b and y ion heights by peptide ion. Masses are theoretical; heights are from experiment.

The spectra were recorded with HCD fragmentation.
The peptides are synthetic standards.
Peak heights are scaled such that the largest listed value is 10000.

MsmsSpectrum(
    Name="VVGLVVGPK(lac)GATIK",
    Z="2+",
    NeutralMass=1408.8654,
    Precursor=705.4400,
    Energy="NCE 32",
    m_z=np.array([147.113, 199.144, 256.166, 260.197, 361.245, 369.250, 393.740, 468.318, 471.785, 489.303, 521.319, 567.386, 786.472, 843.493, 942.562, 1041.630, 1154.714, 1211.736, 1310.804]),
    rel_int=np.array([1680, 2211, 10000, 392, 620, 6191, 1248, 1602, 538, 1868, 696, 424, 2456, 6523, 8765, 3616, 300, 2050, 119]),
    assignment=["y1", "b2", "b3", "y2", "y3", "b4", "y7 2+", "b5", "y9 2+", "y5", "y10 2+", "b6", "y7", "y8", "y9", "y10", "y11", "y12", "y13"]
)

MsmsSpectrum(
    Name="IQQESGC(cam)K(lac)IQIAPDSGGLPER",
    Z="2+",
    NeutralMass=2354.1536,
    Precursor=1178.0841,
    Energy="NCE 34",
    m_z=np.array([175.119, 242.150, 370.208, 401.214, 499.251, 715.373, 927.453, 998.490, 1111.574, 1239.633, 1352.717]),
    rel_int=np.array([1406, 3123, 1138, 2834, 966, 5181, 10000, 7192, 3770, 4331, 2727]),
    assignment=["y1", "b2", "b3", "y3", "b4", "y7", "y9", "y10", "y11", "y12", "y13"]
)

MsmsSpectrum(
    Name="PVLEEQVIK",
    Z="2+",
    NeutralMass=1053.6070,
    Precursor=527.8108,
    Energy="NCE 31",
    m_z=np.array([147.113, 197.128, 244.166, 260.197, 310.213, 359.265, 429.750, 439.255, 487.324, 568.298, 616.366, 696.356, 745.409, 795.425, 858.493, 908.509, 957.562]),
    rel_int=np.array([5024, 7378, 955, 2180, 1119, 548, 46, 427, 414, 427, 1098, 831, 3032, 921, 10000, 102, 2539]),
    assignment=["y1", "b2", "y4 2+", "y2", "b3", "y3", "y7 2+", "b4", "y4", "b5", "y5", "b6", "y6", "b7", "y7", "b8", "y8"]
)

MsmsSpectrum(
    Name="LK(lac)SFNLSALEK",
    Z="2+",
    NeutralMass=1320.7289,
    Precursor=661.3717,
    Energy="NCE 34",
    m_z=np.array([147.113, 276.155, 314.207, 389.239, 401.239, 460.277, 547.309, 548.308, 604.830, 660.393, 774.436, 775.435, 921.504, 933.504, 1008.536, 1208.652]),
    rel_int=np.array([1520, 934, 5762, 1482, 916, 1416, 2479, 526, 378, 1268, 1768, 590, 2233, 223, 10000, 967]),
    assignment=["y1", "y2", "b2", "y3", "b3", "y4", "y5", "b4", "y10 2+", "y6", "y7", "b6", "y8", "b8", "y9", "y10"]
)

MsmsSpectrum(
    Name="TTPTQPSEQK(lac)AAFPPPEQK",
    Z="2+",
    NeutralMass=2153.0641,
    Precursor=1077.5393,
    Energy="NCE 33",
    m_z=np.array([203.103, 275.171, 501.267, 529.262, 598.320, 695.372, 713.346, 813.412, 842.441, 913.478, 984.515, 1184.631, 1625.817]),
    rel_int=np.array([338, 357, 972, 303, 2981, 10000, 384, 366, 1080, 464, 827, 343, 1081]),
    assignment=["b2", "y2", "y4", "b5", "y5", "y6", "b7", "y14 2+", "y7", "y8", "y9", "y10", "y14"]
)

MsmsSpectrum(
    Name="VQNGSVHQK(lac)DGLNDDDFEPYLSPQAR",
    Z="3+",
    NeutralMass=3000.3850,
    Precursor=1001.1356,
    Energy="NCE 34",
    m_z=np.array([175.119, 228.134, 342.177, 471.267, 558.299, 671.383, 722.358, 834.447, 850.417, 931.500, 1050.533, 1060.542, 1207.611, 1209.054, 1222.581, 1322.638, 1335.665]),
    rel_int=np.array([1337, 1138, 320, 2194, 2402, 1921, 400, 1226, 576, 10000, 400, 1603, 682, 351, 513, 520, 457]),
    assignment=["y1", "b2", "b3", "y4", "y5", "y6", "b7", "y7", "b8", "y8", "b9", "y9", "y10", "y20 2+", "b11", "y11", "b12"]
)

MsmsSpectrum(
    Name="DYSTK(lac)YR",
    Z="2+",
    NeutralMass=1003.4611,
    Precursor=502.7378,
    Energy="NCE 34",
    m_z=np.array([175.119, 279.098, 320.177, 338.182, 538.298, 639.346, 726.378, 889.441]),
    rel_int=np.array([2460, 825, 126, 1290, 1692, 2455, 10000, 130]),
    assignment=["y1", "b2", "y4 2+", "y2", "y3", "y4", "y5", "y6"]
)

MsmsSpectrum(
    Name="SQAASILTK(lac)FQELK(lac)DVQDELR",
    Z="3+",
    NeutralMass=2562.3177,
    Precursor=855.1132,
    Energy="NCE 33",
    m_z=np.array([175.119, 216.098, 287.135, 288.203, 358.172, 417.246, 445.204, 532.273, 558.288, 660.331, 671.372, 759.400, 874.427, 1074.543, 1187.627, 1316.669, 1444.728, 1591.796]),
    rel_int=np.array([4353, 4844, 3440, 2023, 1808, 2600, 1552, 1803, 1504, 2993, 897, 3467, 10000, 6118, 3489, 3521, 1694, 1418]),
    assignment=["y1", "b2", "b3", "y2", "b4", "y3", "b5", "y4", "b6", "y5", "b7", "y6", "y7", "y8", "y9", "y10", "y11", "y12"]
)

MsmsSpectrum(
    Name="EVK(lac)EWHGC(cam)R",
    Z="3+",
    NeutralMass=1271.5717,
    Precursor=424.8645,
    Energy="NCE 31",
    m_z=np.array([175.119, 196.589, 215.121, 229.118, 392.171, 422.680, 429.234, 558.277]),
    rel_int=np.array([10000, 124, 262, 3088, 5278, 2325, 507, 482]),
    assignment=["y1", "y3 2+", "b3 2+", "b2", "y3", "y6 2+", "b3", "b4"]
)